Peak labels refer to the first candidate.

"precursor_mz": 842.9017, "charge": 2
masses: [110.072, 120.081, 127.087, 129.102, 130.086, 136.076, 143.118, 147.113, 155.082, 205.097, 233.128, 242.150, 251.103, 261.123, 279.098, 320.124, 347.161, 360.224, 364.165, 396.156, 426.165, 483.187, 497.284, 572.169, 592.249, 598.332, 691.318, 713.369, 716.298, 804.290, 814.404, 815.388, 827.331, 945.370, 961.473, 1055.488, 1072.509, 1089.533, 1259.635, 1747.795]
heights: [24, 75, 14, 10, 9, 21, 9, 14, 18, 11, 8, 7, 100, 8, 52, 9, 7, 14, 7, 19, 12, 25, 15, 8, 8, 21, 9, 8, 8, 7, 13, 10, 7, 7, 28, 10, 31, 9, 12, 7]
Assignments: y1 = 147.113, y3 = 360.224, y4 = 497.284, y5 = 598.332, y7 = 814.404, y8 = 961.473, y9 = 1089.533, y11 = 1259.635, b2 = 279.098, b3 = 426.165, b4 = 483.187, y1-H2O = 129.102, y1-NH3 = 130.086, y9-NH3 = 1072.509, a2 = 251.103, internal FG = 205.097, internal LQ = 242.150, imm(H) = 110.072, imm(F) = 120.081, imm(Y) = 136.076
Ranking:
* DYFGLQFTDTHNVK	confident
Chemical formula: C77H109N19O24 | Error: -0.3 ppm | Matched intensity: 73% | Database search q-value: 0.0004 | Precursor neutral mass: 1683.789 Da

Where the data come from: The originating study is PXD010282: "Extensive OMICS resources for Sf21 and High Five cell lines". Species listed for the study: Spodoptera frugiperda and Trichoplusia ni. Conditions of this sample: strain: Sf21; material: cells; extract: tryptic peptides, high pH reversed-phase prefractionated; method: MaxQuant Andromeda peak list, HCD FTMS. Digest: trypsin. Note that fragments of known charge are reported as if singly charged.